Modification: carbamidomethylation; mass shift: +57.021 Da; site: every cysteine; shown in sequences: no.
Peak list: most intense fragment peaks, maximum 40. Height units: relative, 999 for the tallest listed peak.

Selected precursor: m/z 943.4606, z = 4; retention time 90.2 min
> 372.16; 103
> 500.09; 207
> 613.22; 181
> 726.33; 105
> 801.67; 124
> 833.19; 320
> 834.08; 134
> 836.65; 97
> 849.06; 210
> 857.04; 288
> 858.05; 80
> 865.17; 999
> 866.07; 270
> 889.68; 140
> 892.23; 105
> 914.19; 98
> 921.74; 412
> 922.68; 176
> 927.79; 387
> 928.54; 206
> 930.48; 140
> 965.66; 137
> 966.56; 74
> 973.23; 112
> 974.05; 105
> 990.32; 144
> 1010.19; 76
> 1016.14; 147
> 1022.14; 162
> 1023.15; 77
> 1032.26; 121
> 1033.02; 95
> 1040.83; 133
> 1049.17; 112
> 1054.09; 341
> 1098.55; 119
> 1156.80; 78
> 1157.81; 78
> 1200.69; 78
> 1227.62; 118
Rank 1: CVEQ(-17.03)IIEKDEGPFYTHLGAGPNVAAIREIM(+15.99)EER
Estimated confidence: 35%
Other candidates: something else (65%)
Interpreted peaks: y15 2+ at 836.65, y16 2+ at 865.17, y17 2+ at 921.74, y18 2+ at 990.32, y19 2+ at 1040.83, y23 3+ at 849.06, y25 3+ at 930.48, y27 3+ at 1016.14, b4 at 500.09, b5 at 613.22, b6 at 726.33, b9 at 1098.55, b10 at 1227.62, b16 2+ at 965.66, b17 2+ at 1022.14, b31 3+ at 1156.80

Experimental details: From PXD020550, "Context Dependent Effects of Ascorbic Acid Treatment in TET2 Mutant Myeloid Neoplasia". The biological material was derived from Homo sapiens. The study examines how ascorbic acid restores TET2 dioxygenase activity in TET2-mutant myeloid neoplasia and how lysine acetylation of TET2 modulates this effect. These runs are LC-MS/MS analyses of TET2 protein, ectopically expressed in HEK293T cells and immunoprecipitated, to map lysine acetylation sites. Protease: trypsin. Acquired on LTQ Orbitrap Elite with CID. Low-resolution MS/MS; allow 0.5 m/z on fragment masses.